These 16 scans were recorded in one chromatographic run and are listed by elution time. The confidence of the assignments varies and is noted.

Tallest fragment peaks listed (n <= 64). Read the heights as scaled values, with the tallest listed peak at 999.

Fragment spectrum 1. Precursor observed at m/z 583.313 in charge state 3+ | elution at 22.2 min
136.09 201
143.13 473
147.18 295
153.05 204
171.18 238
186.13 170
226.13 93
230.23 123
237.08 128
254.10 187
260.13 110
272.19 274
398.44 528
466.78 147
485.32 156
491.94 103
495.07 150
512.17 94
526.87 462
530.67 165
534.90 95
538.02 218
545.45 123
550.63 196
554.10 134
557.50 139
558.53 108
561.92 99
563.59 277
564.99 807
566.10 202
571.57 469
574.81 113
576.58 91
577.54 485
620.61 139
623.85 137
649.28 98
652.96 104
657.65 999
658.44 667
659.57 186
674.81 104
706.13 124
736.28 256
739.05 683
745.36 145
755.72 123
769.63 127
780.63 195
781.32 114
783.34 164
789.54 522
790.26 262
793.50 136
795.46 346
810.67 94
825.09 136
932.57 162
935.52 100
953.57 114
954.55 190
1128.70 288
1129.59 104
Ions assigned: y1 +K 147.18 | y2 +L 260.13 | y6 658.44 | y7 +H 795.46 | y7++ 398.44 | y8 +H 932.57 | y8++ 466.78 | y10 +PV 1128.70 | y10++ 564.99 | y12++ +GK 657.65 | y13++ +Y 739.05 | y14++ +T 789.54 | y14+++ 526.87 | y15++ +A 825.09 | y15+++ 550.63 | b2 +[+42.0106]-GA 171.18 | b3 +T 272.19 | b9 953.57 | b12++ +HGV 623.85 | y4-NH3 485.32 | b9-H2O 935.52 | a2 143.13 | p-H2O+++ 577.54 | immonium Y 136.09 | y6 isotope 659.57 | y10 isotope 1129.59
Putative IDs:
* [+42.0106]-GATYGKPVHHGVNQLK: 85%
PTMs: acetylation on the N-terminus; Calculated monoisotopic mass: 1746.9166 Da; Precursor neutral mass: 1746.917 Da

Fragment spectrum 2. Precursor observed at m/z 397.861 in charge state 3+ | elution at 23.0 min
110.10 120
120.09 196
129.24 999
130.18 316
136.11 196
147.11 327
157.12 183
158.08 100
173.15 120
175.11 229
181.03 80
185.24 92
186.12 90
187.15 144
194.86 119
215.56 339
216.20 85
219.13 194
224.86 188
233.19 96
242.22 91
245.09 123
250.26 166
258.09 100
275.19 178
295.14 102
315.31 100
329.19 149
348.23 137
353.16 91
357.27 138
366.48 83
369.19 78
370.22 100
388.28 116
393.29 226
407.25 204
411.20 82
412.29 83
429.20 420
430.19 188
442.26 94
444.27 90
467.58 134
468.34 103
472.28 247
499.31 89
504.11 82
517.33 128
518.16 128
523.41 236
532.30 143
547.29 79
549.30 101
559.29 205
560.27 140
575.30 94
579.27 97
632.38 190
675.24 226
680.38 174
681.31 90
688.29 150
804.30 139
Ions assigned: y1 +K 147.11 | y2 +K 275.19 | y3 +L 388.28 | y4 +E 517.33 | y5 +D 632.38 | b3 +[+42.0106]-DRD 429.20 | b3++ 215.56 | b5 +MD 675.24 | b6 +E 804.30 | b8++ +LK 523.41 | b3-H2O 411.20
Putative IDs:
* [+42.0106]-DRDMDELKK: 90%
PTMs: acetylation on the N-terminus; Calculated monoisotopic mass: 1190.5601 Da; Precursor neutral mass: 1190.561 Da

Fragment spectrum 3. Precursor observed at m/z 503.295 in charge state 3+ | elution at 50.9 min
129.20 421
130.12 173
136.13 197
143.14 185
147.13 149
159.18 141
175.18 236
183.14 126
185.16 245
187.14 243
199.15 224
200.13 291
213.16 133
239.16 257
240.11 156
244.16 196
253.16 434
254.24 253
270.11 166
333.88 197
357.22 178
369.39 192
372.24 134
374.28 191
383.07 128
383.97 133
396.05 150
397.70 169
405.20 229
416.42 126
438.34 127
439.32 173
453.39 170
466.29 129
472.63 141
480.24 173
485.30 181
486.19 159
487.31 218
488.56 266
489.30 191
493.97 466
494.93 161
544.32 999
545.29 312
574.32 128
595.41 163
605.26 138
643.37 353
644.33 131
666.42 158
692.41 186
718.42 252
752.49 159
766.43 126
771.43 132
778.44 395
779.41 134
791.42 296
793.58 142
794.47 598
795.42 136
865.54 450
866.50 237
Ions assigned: none made
Putative IDs: unknown
Precursor neutral mass: 1506.863 Da

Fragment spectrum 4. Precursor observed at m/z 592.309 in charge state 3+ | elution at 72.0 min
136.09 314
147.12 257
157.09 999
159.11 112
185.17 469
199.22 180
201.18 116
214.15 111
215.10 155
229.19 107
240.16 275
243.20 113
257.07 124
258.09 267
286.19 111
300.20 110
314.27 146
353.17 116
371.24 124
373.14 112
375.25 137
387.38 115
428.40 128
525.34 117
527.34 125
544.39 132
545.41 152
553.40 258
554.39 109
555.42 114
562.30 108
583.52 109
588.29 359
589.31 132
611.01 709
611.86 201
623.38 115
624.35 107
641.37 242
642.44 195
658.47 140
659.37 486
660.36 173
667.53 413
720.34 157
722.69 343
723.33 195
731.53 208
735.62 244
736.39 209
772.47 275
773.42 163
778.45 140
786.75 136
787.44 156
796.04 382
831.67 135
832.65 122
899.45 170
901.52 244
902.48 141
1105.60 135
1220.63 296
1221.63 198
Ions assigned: y1 +K 147.12 | y3 +PM 375.25 | y5 +GR 588.29 | y6 +A 659.37 | y7 +L 772.47 | y8 +E 901.52 | y10 +GF 1105.60 | y10++ 553.40 | y11 +N[+0.9840] 1220.63 | y11++ 611.01 | y12++ +L 667.53 | y13++ +Q 731.53 | y14++ +E 796.04 | b2 +AL 185.17 | b3 +E 314.27 | b5 +QL 555.42 | y6-H2O 641.37 | y12-H2O++ 658.47 | a2 157.09 | a3 286.19 | a5 527.34 | y5 isotope 589.31 | y6 isotope 660.36 | y7 isotope 773.42 | y8 isotope 902.48 | y11 isotope 1221.63
Putative IDs:
* ALEQLN[+0.9840]GFELAGRPMK: 90%
PTMs: deamidation on N6; Calculated monoisotopic mass: 1773.9084 Da; Precursor neutral mass: 1773.905 Da

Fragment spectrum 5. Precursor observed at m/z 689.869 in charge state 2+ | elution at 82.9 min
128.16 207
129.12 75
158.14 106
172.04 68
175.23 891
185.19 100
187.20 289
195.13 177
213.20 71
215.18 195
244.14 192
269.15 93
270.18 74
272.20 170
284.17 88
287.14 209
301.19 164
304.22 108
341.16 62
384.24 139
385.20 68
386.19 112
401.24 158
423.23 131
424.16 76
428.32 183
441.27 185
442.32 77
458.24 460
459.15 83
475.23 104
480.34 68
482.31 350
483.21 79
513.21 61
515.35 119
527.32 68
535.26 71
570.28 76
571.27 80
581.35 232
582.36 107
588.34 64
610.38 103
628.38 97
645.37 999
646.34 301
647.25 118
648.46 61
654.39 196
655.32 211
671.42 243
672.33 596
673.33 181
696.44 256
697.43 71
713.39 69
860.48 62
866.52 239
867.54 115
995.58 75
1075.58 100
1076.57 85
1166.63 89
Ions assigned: y1 +R 175.23 | y2 +P 272.20 | y4 +PI 482.31 | y5 +V 581.35 | y6 +D 696.44 | y8 +GI 866.52 | y9 +E 995.58 | y11 +GN 1166.63 | b2 +[+42.0106]-IG 213.20 | b3 +G 270.18 | b4 +N 384.24 | b5 +E 513.21 | b6 +G 570.28 | y1-NH3 158.14 | b2-H2O 195.13 | a1 128.16 | a2 185.19 | a7 655.32 | y4 isotope 483.21 | y5 isotope 582.36 | y6 isotope 697.43 | y8 isotope 867.54
Putative IDs:
* [+42.0106]-IGGNEGIDVPIPR: 85%
PTMs: acetylation on the N-terminus; Calculated monoisotopic mass: 1377.7252 Da; Precursor neutral mass: 1377.723 Da

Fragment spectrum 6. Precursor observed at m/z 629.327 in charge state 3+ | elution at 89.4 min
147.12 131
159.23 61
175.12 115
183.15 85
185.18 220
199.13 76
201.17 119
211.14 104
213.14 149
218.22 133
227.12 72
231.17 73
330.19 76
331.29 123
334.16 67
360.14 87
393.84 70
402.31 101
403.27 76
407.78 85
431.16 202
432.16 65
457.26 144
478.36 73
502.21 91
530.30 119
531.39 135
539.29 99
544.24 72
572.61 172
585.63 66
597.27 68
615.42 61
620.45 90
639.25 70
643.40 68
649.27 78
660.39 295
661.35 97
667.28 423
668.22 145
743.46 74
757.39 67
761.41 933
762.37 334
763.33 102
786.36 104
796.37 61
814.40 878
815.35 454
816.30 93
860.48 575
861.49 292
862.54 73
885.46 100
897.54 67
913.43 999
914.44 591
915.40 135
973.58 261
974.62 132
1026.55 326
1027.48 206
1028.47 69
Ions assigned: y1 +K 147.12 | y2 +A 218.22 | y3 +I 331.29 | y4 +A 402.31 | y5 +E 531.39 | y6 +E 660.39 | y7 +T 761.41 | y8 +V 860.48 | y9 +I 973.58 | b5 539.29 | b7 +GA 667.28 | b7++ 334.16 | b8 +F 814.40 | b8++ 407.78 | b9 +V 913.43 | b9++ 457.26 | b10 +I 1026.55 | y2-NH3 201.17 | y6-NH3 643.40 | y7-H2O 743.46 | y9-H2O++ 478.36 | b2-NH3 227.12 | b7-H2O 649.27 | b8-H2O 796.37 | a8 786.36 | y6 isotope 661.35 | b7 isotope 668.22 | y7 isotope 762.37 | b8 isotope 815.35 | y8 isotope 861.49 | b9 isotope 914.44 | y9 isotope 974.62 | b10 isotope 1027.48
Putative IDs:
* [+42.0106]-NSSHAGAFVIVTEEAIAK: 55%
Precursor neutral mass: 1884.959 Da

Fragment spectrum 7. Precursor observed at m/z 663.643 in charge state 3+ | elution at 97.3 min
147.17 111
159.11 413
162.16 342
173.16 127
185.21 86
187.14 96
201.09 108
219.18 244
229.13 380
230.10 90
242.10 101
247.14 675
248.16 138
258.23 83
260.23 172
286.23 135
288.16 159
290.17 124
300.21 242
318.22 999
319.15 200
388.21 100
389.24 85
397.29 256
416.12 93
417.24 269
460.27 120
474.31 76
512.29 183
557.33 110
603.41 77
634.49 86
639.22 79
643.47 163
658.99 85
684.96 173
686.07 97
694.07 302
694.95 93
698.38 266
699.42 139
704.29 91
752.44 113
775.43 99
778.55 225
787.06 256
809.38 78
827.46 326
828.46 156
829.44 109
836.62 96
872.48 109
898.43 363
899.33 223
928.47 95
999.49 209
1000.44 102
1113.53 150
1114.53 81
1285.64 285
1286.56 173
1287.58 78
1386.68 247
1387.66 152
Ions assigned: y1 +K 147.17 | y2 +L 260.23 | y3 +H 397.29 | y4 +D 512.29 | y5 +W 698.38 | y6 +E 827.46 | y7 +A 898.43 | y8 +T 999.49 | y9 +N 1113.53 | y9++ 557.33 | y11 +GD 1285.64 | y11++ 643.47 | y12 +T 1386.68 | y12++ 694.07 | y13++ +W 787.06 | y14++ +V 836.62 | b2 +[+42.0106]-FG 247.14 | b3 +A 318.22 | b4 +V 417.24 | b5 +W 603.41 | b6 +T 704.29 | y6-H2O 809.38 | y11-H2O++ 634.49 | y12-H2O++ 684.96 | b2-H2O 229.13 | b3-H2O 300.21 | a1 162.16 | a2 219.18 | a3 290.17 | immonium W 159.11 | y5 isotope 699.42 | y6 isotope 828.46 | y7 isotope 899.33 | y8 isotope 1000.44 | y9 isotope 1114.53 | y11 isotope 1286.56 | y12 isotope 1387.66
Putative IDs:
* [+42.0106]-FGAVWTGDNTAEWDHLK: 85%
PTMs: acetylation on the N-terminus; Calculated monoisotopic mass: 1987.9064 Da; Precursor neutral mass: 1987.907 Da

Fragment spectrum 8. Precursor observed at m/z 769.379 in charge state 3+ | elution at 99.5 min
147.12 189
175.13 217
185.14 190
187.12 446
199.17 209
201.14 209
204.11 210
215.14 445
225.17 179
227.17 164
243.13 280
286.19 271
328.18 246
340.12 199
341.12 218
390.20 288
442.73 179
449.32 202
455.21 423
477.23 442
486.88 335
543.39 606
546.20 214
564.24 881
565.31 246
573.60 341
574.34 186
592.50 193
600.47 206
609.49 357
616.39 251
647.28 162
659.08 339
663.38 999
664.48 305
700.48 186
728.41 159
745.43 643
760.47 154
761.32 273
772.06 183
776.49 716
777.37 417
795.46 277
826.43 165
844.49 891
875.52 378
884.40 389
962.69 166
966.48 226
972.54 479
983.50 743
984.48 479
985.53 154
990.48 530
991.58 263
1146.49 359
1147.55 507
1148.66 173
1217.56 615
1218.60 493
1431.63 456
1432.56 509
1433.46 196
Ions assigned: y1 +K 147.12 | y2 +G 204.11 | y5 +SGE 477.23 | y6 +S 564.24 | y7 +V 663.38 | y9 +VL 875.52 | y10 +D 990.48 | b2 +[+42.0106]-AE 243.13 | b7 884.40 | b7++ 442.73 | b8 +V 983.50 | b9 +Y 1146.49 | b10 +A 1217.56 | b10++ 609.49 | b11++ +V 659.08 | b12 +D 1431.63 | y6-H2O 546.20 | b2-H2O 225.17 | b8-NH3 966.48 | b10-H2O++ 600.47 | a2 215.14 | y4 or b3 390.20 | y8 or y15++ 776.49 | y6 isotope 565.31 | y7 isotope 664.48 | b8 isotope 984.48 | y10 isotope 991.58 | b10 isotope 1218.60 | b12 isotope 1432.56
Putative IDs:
* [+42.0106]-AEFEVHEVYAVDVLVSSGEGK: 25%
Precursor neutral mass: 2305.115 Da

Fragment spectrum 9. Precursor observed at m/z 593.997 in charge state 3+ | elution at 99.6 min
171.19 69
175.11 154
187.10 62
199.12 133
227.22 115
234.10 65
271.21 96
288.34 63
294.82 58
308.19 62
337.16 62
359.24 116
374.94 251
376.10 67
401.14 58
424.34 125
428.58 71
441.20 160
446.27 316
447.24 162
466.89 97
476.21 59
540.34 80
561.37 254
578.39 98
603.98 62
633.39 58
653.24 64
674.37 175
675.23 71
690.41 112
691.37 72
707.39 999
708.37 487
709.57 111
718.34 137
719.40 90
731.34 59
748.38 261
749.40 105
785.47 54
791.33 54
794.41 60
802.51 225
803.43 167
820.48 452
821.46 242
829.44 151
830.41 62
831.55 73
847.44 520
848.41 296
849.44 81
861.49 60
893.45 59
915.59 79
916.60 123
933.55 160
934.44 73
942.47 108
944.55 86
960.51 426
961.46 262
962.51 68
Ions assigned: y1 +R 175.11 | y4 +ASL 446.27 | y6 +NF 707.39 | y7 +I 820.48 | y8 +L 933.55 | b1 +[+42.0106]-K 171.19 | b2 +H 308.19 | b5 +PEV 633.39 | b6 +D 748.38 | b6++ 374.94 | b7 +V 847.44 | b7++ 424.34 | b8 +L 960.51 | y2-NH3 271.21 | y6-NH3 690.41 | y8-H2O 915.59 | b6-NH3 731.34 | b7-H2O 829.44 | b8-H2O 942.47 | b14-H2O++ 794.41 | y6 isotope 708.37 | b6 isotope 749.40 | y7 isotope 821.46 | b7 isotope 848.41 | y8 isotope 934.44 | b8 isotope 961.46
Putative IDs:
* [+42.0106]-KHPEVDVLINFASLR: 85%
PTMs: acetylation on the N-terminus; Calculated monoisotopic mass: 1778.9679 Da; Precursor neutral mass: 1778.969 Da

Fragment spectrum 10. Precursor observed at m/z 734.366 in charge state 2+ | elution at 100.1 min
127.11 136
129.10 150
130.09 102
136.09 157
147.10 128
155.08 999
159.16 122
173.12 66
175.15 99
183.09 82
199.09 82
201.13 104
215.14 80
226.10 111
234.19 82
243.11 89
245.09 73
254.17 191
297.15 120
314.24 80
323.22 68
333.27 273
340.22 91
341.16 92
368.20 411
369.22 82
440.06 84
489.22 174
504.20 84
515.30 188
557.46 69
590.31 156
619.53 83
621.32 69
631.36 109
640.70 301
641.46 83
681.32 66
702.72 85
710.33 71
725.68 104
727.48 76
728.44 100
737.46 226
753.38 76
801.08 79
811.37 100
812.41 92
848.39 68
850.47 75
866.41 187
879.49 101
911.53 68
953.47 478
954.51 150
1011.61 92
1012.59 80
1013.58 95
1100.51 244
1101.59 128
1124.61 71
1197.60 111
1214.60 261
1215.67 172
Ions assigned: y1 +K 147.10 | y2 +W 333.27 | y4 +GV 489.22 | y5 +T 590.31 | y6 +F 737.46 | y7 +E 866.41 | y8 +S 953.47 | y9 +F 1100.51 | y10 +N 1214.60 | b2 +[+26.0157]-AG 155.08 | b3 +V 254.17 | b4 +N 368.20 | b5 +F 515.30 | y1-H2O 129.10 | y7-H2O 848.39 | y10-NH3 1197.60 | a2 127.11 | a3 226.10 | a4 340.22 | a8 850.47 | immonium W 159.16 | y8 isotope 954.51 | y9 isotope 1101.59 | y10 isotope 1215.67
Putative IDs:
* [+26.0157]-AGVNFSEFTGVWK: 90%
PTMs: an acetaldehyde adduct on the N-terminus; Calculated monoisotopic mass: 1466.7194 Da; Precursor neutral mass: 1466.717 Da

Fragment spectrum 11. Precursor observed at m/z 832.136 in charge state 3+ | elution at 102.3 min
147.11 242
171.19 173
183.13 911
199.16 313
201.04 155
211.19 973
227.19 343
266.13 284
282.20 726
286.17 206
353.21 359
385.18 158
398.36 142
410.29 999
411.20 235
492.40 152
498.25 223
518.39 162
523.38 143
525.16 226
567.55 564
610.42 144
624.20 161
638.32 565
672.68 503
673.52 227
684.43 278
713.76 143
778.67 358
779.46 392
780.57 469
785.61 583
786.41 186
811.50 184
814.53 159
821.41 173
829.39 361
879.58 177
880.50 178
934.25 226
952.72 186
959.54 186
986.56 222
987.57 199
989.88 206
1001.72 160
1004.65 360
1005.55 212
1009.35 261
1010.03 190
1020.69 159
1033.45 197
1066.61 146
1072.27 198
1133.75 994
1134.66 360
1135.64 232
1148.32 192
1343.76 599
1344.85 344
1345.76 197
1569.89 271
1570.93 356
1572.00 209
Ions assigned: y1 +K 147.11 | y6 684.43 | y10 1133.75 | y12 +PL 1343.76 | y12++ 672.68 | y14 +PE 1569.89 | y14++ 785.61 | y15++ +S 829.39 | y16++ +T 879.58 | y18++ +DV 986.56 | b2 +[+26.0157]-IA 211.19 | b3 +A 282.20 | b4 +A 353.21 | b5 +G 410.29 | b6 +L 523.38 | b7 +D 638.32 | b16++ 780.57 | a2 183.13 | y10++ or b12-H2O++ 567.55 | y7 or b9-NH3 821.41 | b5 isotope 411.20 | y10 isotope 1134.66 | y12 isotope 1344.85
Putative IDs:
* [+26.0157]-IAAAGLDVTSPEPLPTNHPLLTLK: 90%
PTMs: an acetaldehyde adduct on the N-terminus; Calculated monoisotopic mass: 2493.3843 Da; Precursor neutral mass: 2493.386 Da

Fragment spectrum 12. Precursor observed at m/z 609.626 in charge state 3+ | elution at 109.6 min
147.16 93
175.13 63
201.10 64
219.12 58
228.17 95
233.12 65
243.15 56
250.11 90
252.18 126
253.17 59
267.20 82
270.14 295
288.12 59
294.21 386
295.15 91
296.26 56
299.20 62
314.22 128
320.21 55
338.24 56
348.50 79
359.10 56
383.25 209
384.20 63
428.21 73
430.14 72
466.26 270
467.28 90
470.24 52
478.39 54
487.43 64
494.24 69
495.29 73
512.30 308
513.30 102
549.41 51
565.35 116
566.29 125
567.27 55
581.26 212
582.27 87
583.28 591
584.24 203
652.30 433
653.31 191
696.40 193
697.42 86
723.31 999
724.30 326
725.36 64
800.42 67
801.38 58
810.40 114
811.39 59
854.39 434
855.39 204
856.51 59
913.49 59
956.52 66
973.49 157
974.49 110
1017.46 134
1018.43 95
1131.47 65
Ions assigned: y1 +K 147.16 | y2 +F 294.21 | y4 +GD 466.26 | y5 +D 581.26 | y6 +A 652.30 | y7 +A 723.31 | y8 +M 854.39 | y9 +Y 1017.46 | y10 +N 1131.47 | b2 +[+42.0106]-LN 270.14 | b3 +L 383.25 | b4 +E 512.30 | b5 +A 583.28 | b6 +I 696.40 | b7 +N 810.40 | b8 +Y 973.49 | b8++ 487.43 | b2-H2O 252.18 | b4-H2O 494.24 | b4-NH3 495.29 | b5-H2O 565.35 | b8-NH3 956.52 | b8-H2O++ 478.39 | y10++ or b5-NH3 566.29 | b3 isotope 384.20 | y4 isotope 467.28 | b4 isotope 513.30 | y5 isotope 582.27 | b5 isotope 584.24 | y6 isotope 653.31 | b6 isotope 697.42 | y7 isotope 724.30 | b7 isotope 811.39 | y8 isotope 855.39 | b8 isotope 974.49 | y9 isotope 1018.43
Putative IDs:
* [+42.0106]-LNLEAINYMAADGDFK: 65%
Precursor neutral mass: 1825.856 Da

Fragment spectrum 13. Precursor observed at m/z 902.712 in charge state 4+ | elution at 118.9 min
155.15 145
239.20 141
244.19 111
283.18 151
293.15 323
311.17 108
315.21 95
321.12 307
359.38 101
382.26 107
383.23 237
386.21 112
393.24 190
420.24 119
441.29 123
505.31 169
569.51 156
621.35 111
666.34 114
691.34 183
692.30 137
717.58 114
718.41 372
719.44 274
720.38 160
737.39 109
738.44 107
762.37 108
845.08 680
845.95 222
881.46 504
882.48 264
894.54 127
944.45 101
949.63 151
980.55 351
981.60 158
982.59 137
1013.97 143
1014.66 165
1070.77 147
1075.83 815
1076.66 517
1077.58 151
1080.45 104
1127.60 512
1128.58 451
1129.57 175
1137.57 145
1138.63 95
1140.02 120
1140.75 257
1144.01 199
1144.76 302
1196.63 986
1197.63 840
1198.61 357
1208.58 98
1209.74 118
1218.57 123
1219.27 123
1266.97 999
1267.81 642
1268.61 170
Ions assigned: y7 944.45 | y16+++ 666.34 | y18++ +PG 1075.83 | y18+++ 717.58 | y21++ +GVE 1218.57 | y22++ +P 1266.97 | y22+++ 845.08 | y25+++ +DQA 949.63 | b4 505.31 | b6 +GE 691.34 | b7 +A 762.37 | b2-H2O 239.20 | b3-H2O 386.21 | y19++ or b22++ 1140.02
Putative IDs:
* [+42.0106]-ITFTGEADQAPGVEPGDIVLLLQEKEHEVFQR: 25%
Precursor neutral mass: 3606.819 Da

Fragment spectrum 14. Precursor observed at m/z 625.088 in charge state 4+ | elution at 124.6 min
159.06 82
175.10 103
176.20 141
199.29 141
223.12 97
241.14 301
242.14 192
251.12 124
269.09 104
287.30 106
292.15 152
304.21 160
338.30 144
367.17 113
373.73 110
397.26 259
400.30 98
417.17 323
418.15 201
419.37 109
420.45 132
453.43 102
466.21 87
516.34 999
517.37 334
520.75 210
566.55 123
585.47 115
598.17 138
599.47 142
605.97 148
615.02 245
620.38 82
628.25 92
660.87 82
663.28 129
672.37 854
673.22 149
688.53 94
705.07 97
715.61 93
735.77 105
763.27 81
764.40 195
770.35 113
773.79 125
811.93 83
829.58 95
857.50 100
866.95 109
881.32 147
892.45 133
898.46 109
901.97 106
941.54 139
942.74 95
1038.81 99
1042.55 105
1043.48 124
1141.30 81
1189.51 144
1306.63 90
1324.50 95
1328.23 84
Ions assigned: y1 +R 175.10 | y2 +E 304.21 | y3 +L 417.17 | y4 +V 516.34 | y6 +GV 672.37 | y8 +GQ 857.50 | b2 +[+42.0106]-LL 269.09 | b3 +Q 397.26 | b11++ 663.28 | b13++ +LT 770.35 | y9-NH3 941.54 | b2-H2O 251.12 | b14-H2O++ 811.93 | a2 241.14 | y4 isotope 517.37 | y6 isotope 673.22
Putative IDs:
* [+42.0106]-LLQYSDALEHLLTTGQGVVLER: 85%
PTMs: acetylation on the N-terminus; Calculated monoisotopic mass: 2496.3224 Da; Precursor neutral mass: 2496.323 Da

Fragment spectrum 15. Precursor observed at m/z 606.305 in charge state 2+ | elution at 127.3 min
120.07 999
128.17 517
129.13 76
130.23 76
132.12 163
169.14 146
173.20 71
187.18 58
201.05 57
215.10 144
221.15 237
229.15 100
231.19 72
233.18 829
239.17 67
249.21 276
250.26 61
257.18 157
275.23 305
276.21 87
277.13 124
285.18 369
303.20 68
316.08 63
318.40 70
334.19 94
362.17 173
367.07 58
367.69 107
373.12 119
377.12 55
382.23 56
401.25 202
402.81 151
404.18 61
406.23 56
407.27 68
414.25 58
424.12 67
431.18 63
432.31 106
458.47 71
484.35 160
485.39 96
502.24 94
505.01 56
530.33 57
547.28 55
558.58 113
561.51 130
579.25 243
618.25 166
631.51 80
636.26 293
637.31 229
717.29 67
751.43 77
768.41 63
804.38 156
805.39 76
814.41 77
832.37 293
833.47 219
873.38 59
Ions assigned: y1 +L 132.12 | y2 +T 233.18 | b2 +[+42.0106]-IF 303.20 | b3 +E 432.31 | b4 +M[+15.9949] 579.25 | b5 +G 636.26 | b7 +PV 832.37 | y2-H2O 215.10 | y3-H2O 362.17 | b2-H2O 285.18 | b3-H2O 414.25 | b5-H2O 618.25 | b7-H2O 814.41 | a1 128.17 | a2 275.23 | a3 404.18 | a7 804.38 | immonium F 120.07
Putative IDs:
* [+42.0106]-IFEM[+15.9949]GPVFTL: 65%
Precursor neutral mass: 1210.595 Da

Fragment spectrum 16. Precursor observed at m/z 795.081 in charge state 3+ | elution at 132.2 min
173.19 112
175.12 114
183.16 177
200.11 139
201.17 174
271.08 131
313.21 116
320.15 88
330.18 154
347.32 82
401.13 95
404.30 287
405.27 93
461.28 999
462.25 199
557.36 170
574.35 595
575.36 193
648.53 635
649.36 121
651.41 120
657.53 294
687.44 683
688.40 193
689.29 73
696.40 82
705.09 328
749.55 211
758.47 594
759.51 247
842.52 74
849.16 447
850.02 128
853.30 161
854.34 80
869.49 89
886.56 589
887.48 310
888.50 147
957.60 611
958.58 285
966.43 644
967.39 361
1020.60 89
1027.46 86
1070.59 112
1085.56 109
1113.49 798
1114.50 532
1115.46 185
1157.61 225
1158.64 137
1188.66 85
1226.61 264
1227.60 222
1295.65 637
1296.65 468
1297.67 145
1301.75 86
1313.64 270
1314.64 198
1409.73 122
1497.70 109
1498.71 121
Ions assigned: none made
Putative IDs: no reliable match
Precursor neutral mass: 2382.221 Da

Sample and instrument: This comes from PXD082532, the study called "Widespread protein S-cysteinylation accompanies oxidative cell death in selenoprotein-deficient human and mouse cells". Species in the dataset: Homo sapiens and Mus musculus. In situ TCA precipitation, lysis with NEM thiol blocking, acetone re-precipitation, in-gel trypsin digestion; C18 nanoLC 130-min gradient, Orbitrap Fusion Lumos with FAIMS (-40/-55/-70 V), DDA with HCD and ion-trap MS2. Conditions of this sample: extract: in-gel tryptic digest. Enzyme used for proteolysis: trypsin. Peptides were fragmented with HCD and the spectra were recorded on Orbitrap Fusion Lumos. Low-resolution MS/MS; allow 0.5 m/z on fragment masses.